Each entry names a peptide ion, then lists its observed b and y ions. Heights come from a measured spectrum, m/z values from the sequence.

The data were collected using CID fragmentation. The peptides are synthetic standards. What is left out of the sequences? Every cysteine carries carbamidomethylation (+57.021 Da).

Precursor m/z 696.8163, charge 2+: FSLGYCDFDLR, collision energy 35
1245.557(40) <y10>;1218.514(40) <b10>;1158.525(170) <y9>;1105.430(260) <b9>;1045.441(839) <y8>;990.403(130) <b8>;
988.419(490) <y7>;843.334(310) <b7>;825.356(999) <y6>;728.307(110) <b6>;665.325(440) <y5>;623.282(330) <y10^2>;
579.766(859) <y9^2>;568.277(190) <b5>;550.298(260) <y4>;523.224(150) <y8^2>;494.713(160) <y7^2>;413.182(60) <y6^2>;
405.213(100) <b4>;403.230(210) <y3>;348.192(30) <b3>;333.166(30) <y5^2>;288.203(380) <y2>;235.108(50) <b2>

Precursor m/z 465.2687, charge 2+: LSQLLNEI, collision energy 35
816.446(20) <y7>;798.436(200) <b7>;669.393(50) <b6>;601.356(20) <y5>;555.350(260) <b5>;488.271(270) <y4>;
442.266(370) <b4>;375.187(999) <y3>;261.145(100) <y2>;201.123(30) <b2>

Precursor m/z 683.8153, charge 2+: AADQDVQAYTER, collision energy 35
1224.549(30) <y10>;1192.512(50) <b11>;1109.522(61) <y9>;1063.469(91) <b10>;981.464(353) <y8>;962.421(343) <b9>;
866.437(313) <y7>;799.358(222) <b8>;767.368(999) <y6>;728.321(272) <b7>;648.297(91) <y11^2>;639.310(636) <y5>;
612.778(272) <y10^2>;600.262(444) <b6>;568.273(545) <y4>;555.265(151) <y9^2>;501.194(151) <b5>;405.209(616) <y3>;
386.167(151) <b4>;384.188(20) <y6^2>;304.162(61) <y2>;258.108(61) <b3>

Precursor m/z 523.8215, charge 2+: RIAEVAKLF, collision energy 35
768.473(698) <b7>;640.378(398) <b6>;577.371(21) <y5>;569.341(107) <b5>;478.302(32) <y4>;470.272(64) <b4>;
441.282(999) <b8^2>;407.265(54) <y3>;384.740(32) <b7^2>;279.170(183) <y2>;166.086(21) <y1>

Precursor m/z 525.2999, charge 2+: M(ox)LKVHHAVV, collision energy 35
833.445(50) <b7>;789.473(30) <y7>;762.408(50) <b6>;661.378(20) <y6>;625.349(70) <b5>;562.310(20) <y5>;
488.290(20) <b4>;466.760(999) <b8^2>;425.251(60) <y4>;417.226(579) <b7^2>;389.222(10) <b3>;381.708(90) <b6^2>;
261.127(20) <b2>;217.155(20) <y2>

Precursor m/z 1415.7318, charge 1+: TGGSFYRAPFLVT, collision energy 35
1314.684(500) <y12>;1296.674(999) <b12>;1257.663(130) <y11>;1200.641(40) <y10>;1197.605(210) <b11>;1113.609(50) <y9>;
1084.521(60) <b10>;966.541(50) <y8>;840.400(170) <b8>;803.477(20) <y7>;769.363(370) <b7>;647.376(20) <y6>;
576.339(30) <y5>

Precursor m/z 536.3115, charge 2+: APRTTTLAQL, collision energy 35
940.521(40) <b9>;903.526(10) <y8>;812.462(410) <b8>;747.425(10) <y7>;741.425(270) <b7>;628.341(80) <b6>;
527.294(190) <b5>;500.793(10) <y9^2>;470.764(999) <b9^2>;452.267(10) <y8^2>;444.282(40) <y4>;426.246(60) <b4>;
406.735(120) <b8^2>;371.216(90) <b7^2>;331.198(40) <y3>;325.198(40) <b3>;314.674(30) <b6^2>;260.160(60) <y2>

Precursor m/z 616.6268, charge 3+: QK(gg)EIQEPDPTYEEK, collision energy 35
1107.484(30) <y9>;1082.511(10) <b8>;978.441(300) <y8>;881.389(30) <y7>;870.432(210) <b6>;786.862(10) <b12^2>;
766.362(160) <y6>;741.389(50) <b5>;739.338(10) <y12^2>;722.341(10) <b11^2>;669.309(10) <y5>;568.261(20) <y4>;
554.246(50) <y9^2>;541.759(50) <b8^2>;489.724(999) <y8^2>;484.246(20) <b7^2>;435.719(150) <b6^2>;405.198(30) <y3>;
383.685(80) <y6^2>;371.204(50) <b2>;284.634(10) <y4^2>;276.155(20) <y2>

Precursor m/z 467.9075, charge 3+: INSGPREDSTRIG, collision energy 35
648.331(20) <y6>;644.816(769) <y12^2>;625.342(10) <b6>;607.300(20) <b11^2>;587.794(999) <y11^2>;544.278(230) <y10^2>;
533.304(70) <y5>;529.249(20) <b10^2>;515.767(310) <y9^2>;478.725(10) <b9^2>;446.272(140) <y4>;435.209(100) <b8^2>;
389.190(20) <y7^2>;377.696(20) <b7^2>;372.188(30) <b4>;345.224(90) <y3>;315.166(50) <b3>;313.174(10) <b6^2>;
267.156(20) <y5^2>;228.134(190) <b2>

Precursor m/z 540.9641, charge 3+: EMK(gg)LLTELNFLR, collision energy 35
959.487(20) <b7>;892.489(160) <y7>;830.444(20) <b6>;791.441(210) <y6>;746.421(50) <y11^2>;729.396(60) <b5>;
723.887(70) <b11^2>;680.901(180) <y10^2>;667.345(60) <b10^2>;662.398(519) <y5>;616.312(20) <b4>;593.810(70) <b9^2>;
559.832(60) <y9^2>;549.314(999) <y4>;503.228(270) <b3>;480.247(130) <b7^2>;446.748(589) <y7^2>;435.271(330) <y3>;
415.726(20) <b6^2>;396.224(100) <y6^2>;365.202(30) <b5^2>;331.703(160) <y5^2>;308.660(30) <b4^2>;288.203(190) <y2>;
275.161(40) <y4^2>;261.090(40) <b2>;175.119(100) <y1>

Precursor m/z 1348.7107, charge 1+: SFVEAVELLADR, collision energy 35
1261.679(30) <y11>;1174.599(30) <b11>;1114.610(100) <y10>;1059.572(70) <b10>;988.535(50) <b9>;886.499(999) <y8>;
875.451(110) <b8>;815.462(60) <y7>;762.367(210) <b7>;633.324(50) <b6>;587.351(390) <y5>;534.256(30) <b5>;
463.219(40) <b4>

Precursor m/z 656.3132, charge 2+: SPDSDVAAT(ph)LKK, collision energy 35
1165.514(160) <b11>;1127.534(90) <y10>;1037.419(40) <b10>;1012.507(340) <y9>;925.475(100) <y8>;924.335(40) <b9>;
810.448(390) <y7>;743.321(150) <b8>;711.380(310) <y6>;672.284(70) <b7>;640.343(260) <y5>;612.797(430) <y11^2>;
601.246(410) <b6>;583.260(240) <b11^2>;569.306(180) <y4>;564.271(999) <y10^2>;506.757(220) <y9^2>;502.178(450) <b5>;
463.241(20) <y8^2>;388.292(250) <y3>;387.151(80) <b4>;356.194(70) <y6^2>;300.119(270) <b3>;275.208(100) <y2>

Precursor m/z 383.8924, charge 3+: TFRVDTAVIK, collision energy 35
890.473(23) <b8>;791.405(34) <b7>;720.367(23) <b6>;646.377(34) <y6>;619.320(46) <b5>;531.350(505) <y5>;
524.811(999) <y9^2>;504.293(34) <b4>;502.282(46) <b9^2>;451.277(838) <y8^2>;445.740(11) <b8^2>;430.302(149) <y4>;
405.224(23) <b3>;396.206(34) <b7^2>;373.226(69) <y7^2>;360.687(103) <b6^2>;359.265(333) <y3>;310.164(149) <b5^2>;
266.179(57) <y5^2>;260.197(80) <y2>;252.650(23) <b4^2>;249.123(149) <b2>;215.655(172) <y4^2>;203.116(34) <b3^2>;
147.113(69) <y1>;130.602(46) <y2^2>